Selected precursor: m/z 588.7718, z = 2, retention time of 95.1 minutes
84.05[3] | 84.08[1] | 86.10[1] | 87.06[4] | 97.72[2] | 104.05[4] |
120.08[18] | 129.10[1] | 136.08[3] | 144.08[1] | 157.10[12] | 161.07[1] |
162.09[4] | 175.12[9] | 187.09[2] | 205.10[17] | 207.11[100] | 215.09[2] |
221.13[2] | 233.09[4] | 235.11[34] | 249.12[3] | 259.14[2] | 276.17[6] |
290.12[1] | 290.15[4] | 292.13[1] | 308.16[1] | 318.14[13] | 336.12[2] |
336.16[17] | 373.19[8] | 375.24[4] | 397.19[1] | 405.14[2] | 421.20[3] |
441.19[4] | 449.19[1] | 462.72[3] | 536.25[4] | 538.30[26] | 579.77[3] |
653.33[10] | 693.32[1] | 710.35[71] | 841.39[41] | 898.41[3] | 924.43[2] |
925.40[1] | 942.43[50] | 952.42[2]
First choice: SFTMGDYVTR (99%)
Intensity explained: 89%
Backbone bonds with an ion: 8 of 9
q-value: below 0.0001
Order not fixed by the main ion series: S1-F2
Fragment assignments: 175.12 = y1 | 276.17 = y2 | 375.24 = y3 | 538.30 = y4 | 653.33 = y5 | 710.35 = y6 | 841.39 = y7 | 421.20 = y7++ | 942.43 = y8 | 235.11 = b2 | 336.16 = b3 | 259.14 = y2-NH3 | 693.32 = y6-NH3 | 924.43 = y8-H2O | 925.40 = y8-NH3 | 462.72 = y8-H2O++ | 536.25 = y9-H2O++ | 318.14 = b3-H2O | 449.19 = b4-H2O | 207.11 = a2 | 308.16 = a3 | 579.77 = parent-H2O++ | 205.10 = TM-CO internal | 215.09 = TM-H2O internal | 221.13 = FT-CO internal | 233.09 = TM internal | 249.12 = FT internal | 290.12 = TMG internal | 336.12 = GDY internal | 405.14 = TMGD internal | 104.05 = immonium M | 120.08 = immonium F | 136.08 = immonium Y

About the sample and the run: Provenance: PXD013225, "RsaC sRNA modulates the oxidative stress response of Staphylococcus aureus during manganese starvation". The specimen is from Staphylococcus aureus. Cytoplasmic protein extracts from cells grown 6 h, trypsin digestion, label-free spectral count nanoLC-MS/MS (TripleTOF 5600 or Q Exactive), in triplicate. Protease for the digest: trypsin.